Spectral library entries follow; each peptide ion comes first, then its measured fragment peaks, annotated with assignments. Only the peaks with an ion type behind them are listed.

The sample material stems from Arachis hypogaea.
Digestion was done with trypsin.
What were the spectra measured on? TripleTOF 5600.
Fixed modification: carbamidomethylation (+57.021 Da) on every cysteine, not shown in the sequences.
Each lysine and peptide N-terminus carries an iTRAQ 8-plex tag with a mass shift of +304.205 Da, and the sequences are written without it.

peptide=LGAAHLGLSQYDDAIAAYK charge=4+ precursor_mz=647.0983
110.072	24	imm H
136.077	89	imm Y
418.292	19	b1
451.316	100	y1
614.377	30	y2
617.394	26	b4
685.411	16	y3
754.450	27	b5
756.455	22	y4
823.440	24	b13²⁺
1037.636	39	b8
1124.673	16	b9
1234.716	22	b10-H2O
1530.805	13	b12
1716.897	31	b14
Probability: 0.99

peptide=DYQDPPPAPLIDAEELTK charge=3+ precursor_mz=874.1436
136.077	13	imm Y
211.146	16	internal PL
229.119	11	internal ID
363.200	9	internal PPPA
451.315	36	y1
552.358	30	y2
583.304	16	b2
665.443	10	y3
711.375	11	b3
808.377	12	b4-H2O
826.387	100	b4
923.440	9	b5
994.571	10	y6
1109.590	11	y7
1188.585	24	b8
Probability: 0.99

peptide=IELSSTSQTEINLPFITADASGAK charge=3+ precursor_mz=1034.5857
305.212	38	cleaved tag
418.294	100	b1
451.315	71	y1
547.335	92	b2
579.379	49	y3
660.426	78	b3
666.401	59	y4
737.441	41	y5
747.445	49	b4
816.478	28	b5-H2O
852.464	41	y6
852.492	30	y14-H2O²⁺
923.515	27	y7
935.527	59	b6
1022.583	27	b7
1024.559	85	y8
1132.621	25	b8-H2O
1150.608	34	b8
1233.666	44	b9-H2O
1251.666	24	b9
1380.699	27	b10
1381.762	97	y11
1493.803	24	b11
1720.925	37	b13
Probability: 0.99